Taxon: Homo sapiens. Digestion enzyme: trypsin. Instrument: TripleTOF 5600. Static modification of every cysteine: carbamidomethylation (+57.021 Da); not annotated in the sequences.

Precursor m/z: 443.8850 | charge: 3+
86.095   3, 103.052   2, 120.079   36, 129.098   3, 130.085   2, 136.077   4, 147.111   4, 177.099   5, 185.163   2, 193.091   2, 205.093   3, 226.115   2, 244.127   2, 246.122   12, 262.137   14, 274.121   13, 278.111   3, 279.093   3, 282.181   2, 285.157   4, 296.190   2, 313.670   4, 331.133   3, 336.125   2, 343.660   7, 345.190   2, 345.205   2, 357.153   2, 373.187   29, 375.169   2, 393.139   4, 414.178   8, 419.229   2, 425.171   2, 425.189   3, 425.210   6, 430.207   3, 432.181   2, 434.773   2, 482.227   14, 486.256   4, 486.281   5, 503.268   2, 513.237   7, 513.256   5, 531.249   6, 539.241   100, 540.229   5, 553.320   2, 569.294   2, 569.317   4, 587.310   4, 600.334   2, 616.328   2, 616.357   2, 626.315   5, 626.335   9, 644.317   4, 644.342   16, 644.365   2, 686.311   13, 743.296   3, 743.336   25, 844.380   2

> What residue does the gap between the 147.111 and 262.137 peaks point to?
The observed gap, 115.026, agrees with the residue mass of aspartate (D), 115.027.

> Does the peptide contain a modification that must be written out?
No, none to report.

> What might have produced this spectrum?
- CLVLTGFGGYDK - very high, 99%

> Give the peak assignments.
147.111 y1
262.137 y2
425.210 y3
482.227 y4
539.241 y5
686.311 y6
343.660 y6++
743.336 y7
844.380 y8
274.121 b2
373.187 b3
486.281 b4
644.342 b6
130.085 y1-NH3
244.127 y2-H2O
414.178 y8-NH3++
569.317 b5-H2O
626.335 b6-H2O
345.190 a3
278.111 int(GGY)
393.139 int(GGYD)
419.229 int(LTGF)
86.095 Imm-L/I
120.079 Imm-F
136.077 Imm-Y

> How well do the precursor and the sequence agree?
Theoretical m/z 443.8884; mass error -7.7 ppm.

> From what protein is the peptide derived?
Synaptic vesicle membrane protein VAT-1 homolog (VAT1, Q99536), residues 50 to 61.

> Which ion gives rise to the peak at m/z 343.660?
Ion: y6++. m/z: 343.660. Corresponds to the last 6 residues (FGGYDK), charge 2+.